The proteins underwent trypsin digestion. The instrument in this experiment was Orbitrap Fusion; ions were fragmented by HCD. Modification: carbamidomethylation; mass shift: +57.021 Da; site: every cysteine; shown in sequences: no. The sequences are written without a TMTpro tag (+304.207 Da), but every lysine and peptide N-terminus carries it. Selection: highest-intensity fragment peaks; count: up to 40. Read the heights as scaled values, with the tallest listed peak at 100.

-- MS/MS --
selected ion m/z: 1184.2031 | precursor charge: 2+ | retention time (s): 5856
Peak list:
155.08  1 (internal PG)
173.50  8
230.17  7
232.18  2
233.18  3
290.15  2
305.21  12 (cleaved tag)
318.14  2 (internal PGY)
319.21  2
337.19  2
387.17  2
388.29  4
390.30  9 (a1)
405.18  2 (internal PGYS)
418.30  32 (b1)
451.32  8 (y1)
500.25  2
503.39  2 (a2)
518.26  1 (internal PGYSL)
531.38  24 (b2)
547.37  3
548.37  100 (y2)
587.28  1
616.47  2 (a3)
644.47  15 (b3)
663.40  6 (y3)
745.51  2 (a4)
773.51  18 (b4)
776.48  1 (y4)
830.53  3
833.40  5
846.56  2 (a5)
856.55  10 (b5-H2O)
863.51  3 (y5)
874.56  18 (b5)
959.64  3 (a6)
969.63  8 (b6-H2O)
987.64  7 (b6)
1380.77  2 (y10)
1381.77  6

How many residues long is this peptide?
It has 16 residues.

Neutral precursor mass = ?
2366.392 Da, the result of (m/z minus 1.00728) times 2.

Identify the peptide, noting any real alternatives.
LLLETLPGYSLSLDPK
Certainty: 99%
Alternative assignments: none close

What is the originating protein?
Trafficking protein particle complex subunit 9 (Trappc9, E9PU02), residues 422 to 437.